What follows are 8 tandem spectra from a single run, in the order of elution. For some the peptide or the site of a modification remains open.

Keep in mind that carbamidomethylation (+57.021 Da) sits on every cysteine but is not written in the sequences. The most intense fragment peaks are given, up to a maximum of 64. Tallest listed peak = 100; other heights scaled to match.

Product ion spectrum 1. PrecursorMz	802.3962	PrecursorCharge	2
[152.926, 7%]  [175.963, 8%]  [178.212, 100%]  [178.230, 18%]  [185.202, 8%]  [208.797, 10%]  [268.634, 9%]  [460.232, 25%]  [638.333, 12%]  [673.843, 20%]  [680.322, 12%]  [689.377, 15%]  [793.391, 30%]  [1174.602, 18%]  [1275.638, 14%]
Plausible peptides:
- EQATGAK(gg)DTKPMGR (0.85)
Source protein: Induced myeloid leukemia cell differentiation protein Mcl-1 (MCL1, Q07820)
Annotated peaks: 460.232 y_4, 638.333 y_11(2+), 673.843 y_12(2+), 689.377 y_6, 793.391 prec-H2O(2+), 1174.602 y_10, 1275.638 y_11

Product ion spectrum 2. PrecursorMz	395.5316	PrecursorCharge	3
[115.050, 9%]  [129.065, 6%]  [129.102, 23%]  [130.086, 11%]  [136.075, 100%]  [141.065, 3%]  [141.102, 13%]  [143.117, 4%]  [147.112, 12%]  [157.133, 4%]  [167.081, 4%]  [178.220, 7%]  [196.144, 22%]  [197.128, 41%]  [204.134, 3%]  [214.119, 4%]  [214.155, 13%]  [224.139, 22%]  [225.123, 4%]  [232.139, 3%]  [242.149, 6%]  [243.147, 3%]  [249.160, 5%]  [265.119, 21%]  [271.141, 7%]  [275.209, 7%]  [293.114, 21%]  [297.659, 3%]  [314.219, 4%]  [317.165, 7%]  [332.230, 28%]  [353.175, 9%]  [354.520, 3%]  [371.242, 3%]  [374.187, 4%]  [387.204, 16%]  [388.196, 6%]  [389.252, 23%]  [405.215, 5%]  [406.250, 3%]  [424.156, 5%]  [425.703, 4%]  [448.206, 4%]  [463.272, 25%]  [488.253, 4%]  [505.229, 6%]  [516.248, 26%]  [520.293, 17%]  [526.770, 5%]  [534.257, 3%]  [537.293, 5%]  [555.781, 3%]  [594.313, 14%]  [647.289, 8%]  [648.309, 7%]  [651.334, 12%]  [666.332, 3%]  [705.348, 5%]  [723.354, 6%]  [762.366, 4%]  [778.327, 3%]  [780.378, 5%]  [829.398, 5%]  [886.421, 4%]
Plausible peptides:
- QLYEMMK(gg)K (0.99)
Source protein: Glycerol kinase 5 (GK5, Q6ZS86)
Annotated peaks: 129.102 y_1-H2O, 130.086 y_1-NH3, 136.075 imm. Y, 147.112 y_1, 214.155 a_2, 224.139 b_2-H2O, 225.123 b_2-NH3, 242.149 b_2, 265.119 int YE-CO, 293.114 int YE, 371.242 y_2-H2O, 374.187 int MK(gg), 387.204 b_3-H2O, 389.252 y_2, 405.215 b_3, 424.156 int YEM, 505.229 int MMK(gg), 516.248 b_4-H2O, 520.293 y_3, 534.257 b_4, 647.289 b_5-H2O, 651.334 y_4, 762.366 y_5-H2O, 778.327 b_6-H2O, 780.378 y_5

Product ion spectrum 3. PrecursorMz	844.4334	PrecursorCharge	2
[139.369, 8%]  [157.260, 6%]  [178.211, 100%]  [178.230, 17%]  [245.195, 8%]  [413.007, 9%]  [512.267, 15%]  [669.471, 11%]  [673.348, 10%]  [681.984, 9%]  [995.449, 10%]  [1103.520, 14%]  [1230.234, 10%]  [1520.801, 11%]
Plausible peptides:
- AASLK(gg)SNYNLPMHK (0.60)
Annotated peaks: 512.267 y_4, 673.348 y_10(2+), 1103.520 y_9

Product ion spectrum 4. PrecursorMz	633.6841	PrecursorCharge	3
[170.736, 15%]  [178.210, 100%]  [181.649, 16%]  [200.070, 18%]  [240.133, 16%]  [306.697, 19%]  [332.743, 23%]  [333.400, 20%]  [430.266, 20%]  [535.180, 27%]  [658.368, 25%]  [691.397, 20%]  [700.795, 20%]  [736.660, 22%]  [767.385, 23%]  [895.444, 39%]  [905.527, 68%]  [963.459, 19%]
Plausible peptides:
- HIVVSCAAGVTISSIEKK (0.60)
Annotated peaks: 691.397 y_6, 767.385 b_7, 895.444 b_9, 905.527 y_8

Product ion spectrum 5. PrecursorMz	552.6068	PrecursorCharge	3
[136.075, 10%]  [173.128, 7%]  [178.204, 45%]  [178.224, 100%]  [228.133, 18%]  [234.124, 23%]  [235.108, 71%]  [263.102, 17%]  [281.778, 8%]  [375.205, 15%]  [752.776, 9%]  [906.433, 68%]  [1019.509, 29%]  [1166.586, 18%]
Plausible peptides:
- DFINFISDK(gg)EWK (0.75)
- DFINFISDKEWK(gg) (0.15)
Source protein: Thioredoxin-related transmembrane protein 1 (TMX1, Q9H3N1)
Annotated peaks for the first candidate: 228.133 int IN, 235.108 a_2, 263.102 b_2, 375.205 int FIN, 906.433 y_6, 1019.509 y_7, 1166.586 y_8

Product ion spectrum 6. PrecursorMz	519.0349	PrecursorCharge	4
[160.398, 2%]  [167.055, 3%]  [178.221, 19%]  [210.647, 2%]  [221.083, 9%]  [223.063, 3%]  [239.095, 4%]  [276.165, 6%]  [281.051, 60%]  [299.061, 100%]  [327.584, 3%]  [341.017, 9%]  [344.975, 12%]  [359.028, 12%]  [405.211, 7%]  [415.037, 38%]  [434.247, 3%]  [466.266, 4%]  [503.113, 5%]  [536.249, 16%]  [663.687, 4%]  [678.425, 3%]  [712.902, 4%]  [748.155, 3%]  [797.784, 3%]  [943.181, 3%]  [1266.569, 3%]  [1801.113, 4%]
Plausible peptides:
- K(gg)FVSLDHIKELLMETR (0.80)
- KFVSLDHIK(gg)ELLMETR (0.10)
Source protein: DNA excision repair protein ERCC-6-like (ERCC6L, Q2NKX8)
Annotated peaks for the first candidate: 276.165 y_2, 405.211 y_3, 536.249 y_4, 712.902 b_11(2+)

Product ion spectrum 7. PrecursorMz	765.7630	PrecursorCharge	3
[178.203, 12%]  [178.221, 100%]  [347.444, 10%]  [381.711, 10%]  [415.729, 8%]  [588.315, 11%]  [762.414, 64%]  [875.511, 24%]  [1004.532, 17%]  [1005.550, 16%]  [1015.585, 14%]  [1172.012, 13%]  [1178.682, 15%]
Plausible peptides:
- LYK(gg)VGLGLGYLELPQINYK (0.60)
Annotated peaks: 381.711 y_6(2+), 762.414 y_6, 875.511 y_7, 1004.532 y_8, 1015.585 b_9

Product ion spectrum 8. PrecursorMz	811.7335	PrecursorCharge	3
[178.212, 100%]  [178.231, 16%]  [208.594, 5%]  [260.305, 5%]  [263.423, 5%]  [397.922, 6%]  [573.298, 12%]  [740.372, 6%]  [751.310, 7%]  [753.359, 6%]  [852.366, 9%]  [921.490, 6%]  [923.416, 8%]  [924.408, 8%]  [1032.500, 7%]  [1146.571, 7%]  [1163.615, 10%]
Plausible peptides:
- (pyro)-QVEGK(gg)NPVTIFSLATNEM(ox)WR (0.90)
Source protein: Single-stranded DNA-binding protein, mitochondrial (SSBP1, Q04837)
Annotated peaks: 573.298 b_10-H2O(2+), 751.310 y_5, 753.359 b_6, 852.366 y_6, 923.416 y_7, 1032.500 b_9-H2O, 1146.571 b_10-NH3, 1163.615 b_10

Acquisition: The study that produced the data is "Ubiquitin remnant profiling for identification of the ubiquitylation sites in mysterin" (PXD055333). This one is from Homo sapiens. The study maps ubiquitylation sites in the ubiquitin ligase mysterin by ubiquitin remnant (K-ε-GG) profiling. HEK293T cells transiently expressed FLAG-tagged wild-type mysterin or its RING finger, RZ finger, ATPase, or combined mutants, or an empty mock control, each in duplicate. Proteolysis was carried out with trypsin. Mass spectrometer Orbitrap Fusion Lumos, fragmentation HCD.